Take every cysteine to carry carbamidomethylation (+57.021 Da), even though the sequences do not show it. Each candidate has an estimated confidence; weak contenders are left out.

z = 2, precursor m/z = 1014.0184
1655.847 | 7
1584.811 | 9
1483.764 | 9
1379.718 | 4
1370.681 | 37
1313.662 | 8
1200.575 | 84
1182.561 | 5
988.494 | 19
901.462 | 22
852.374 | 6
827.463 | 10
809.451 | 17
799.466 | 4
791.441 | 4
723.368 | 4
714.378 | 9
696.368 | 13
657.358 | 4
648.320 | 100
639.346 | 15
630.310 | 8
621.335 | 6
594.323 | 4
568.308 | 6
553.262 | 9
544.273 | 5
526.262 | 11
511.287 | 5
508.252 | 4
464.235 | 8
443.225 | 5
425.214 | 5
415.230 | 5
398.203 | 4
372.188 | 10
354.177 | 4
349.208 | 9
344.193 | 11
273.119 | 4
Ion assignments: y3 +TTK (349.21), y4 +N[Deamidated] (464.24), y6 +PS (648.32), y9 +PGV (901.46), y10 +S (988.49), y12 +PD (1200.58), y13 +L (1313.66), y14 +G (1370.68), y15 +L (1483.76), y16 +T (1584.81), y17 +A (1655.85), b4 (273.12), b5 +V (372.19), b6 +A (443.23), b7 +T (544.27), b8 +L (657.36), b9 +G (714.38), b10 +L (827.46), b16 (1379.72), y6-H2O (630.31), y12-H2O (1182.56), b5-H2O (354.18), b6-H2O (425.21), b7-H2O (526.26), b8-H2O (639.35), b9-H2O (696.37), b10-H2O (809.45), a5 (344.19), a6 (415.23), a10 (799.47), int PDSPGV (553.26)
Plausible peptides:
* AGSGVATLGLPDSPGVPSN[Deamidated]TTK (98%)
Modified residues: deamidation on N19; Monoisotopic mass: 2026.0219 Da; Error: +0.2 ppm; Bond coverage: 12 of 21; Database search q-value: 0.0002; Measured neutral mass: 2026.022 Da

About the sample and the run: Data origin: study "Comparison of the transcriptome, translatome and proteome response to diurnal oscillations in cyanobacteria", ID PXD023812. The sample under study is from Synechocystis sp. PCC 6803 substr. GT-I. Experimental condition: strain: PCC 6803 substrain GT-I; material: cells; medium: BG-11; setting: turbidostat photobioreactor, artificial day-night light regime, 7% CO2. The proteins had been digested by trypsin. Recorded with HCD fragmentation (instrument: Q Exactive HF).